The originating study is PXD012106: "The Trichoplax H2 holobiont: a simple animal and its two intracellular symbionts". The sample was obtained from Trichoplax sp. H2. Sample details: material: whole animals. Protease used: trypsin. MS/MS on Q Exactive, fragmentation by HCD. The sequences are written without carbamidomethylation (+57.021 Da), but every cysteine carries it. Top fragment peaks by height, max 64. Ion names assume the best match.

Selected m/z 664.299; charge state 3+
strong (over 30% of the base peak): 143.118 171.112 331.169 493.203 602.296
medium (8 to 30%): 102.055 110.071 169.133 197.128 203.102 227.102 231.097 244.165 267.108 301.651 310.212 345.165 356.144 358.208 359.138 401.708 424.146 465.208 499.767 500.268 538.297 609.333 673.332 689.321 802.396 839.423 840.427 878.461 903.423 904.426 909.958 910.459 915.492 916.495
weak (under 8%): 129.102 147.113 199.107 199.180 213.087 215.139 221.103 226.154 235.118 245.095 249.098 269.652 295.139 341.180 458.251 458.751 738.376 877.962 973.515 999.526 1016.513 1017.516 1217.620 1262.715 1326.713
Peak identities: b2 +TI (215.14); b5 +LCN (602.30); b6 +S (689.32); b2-H2O (197.13); b3-H2O (310.21); imm. E (102.06)
Top candidate: TILCNSMVWTCEYTGR
Chance of being right: 60%
Alternative assignments: nothing close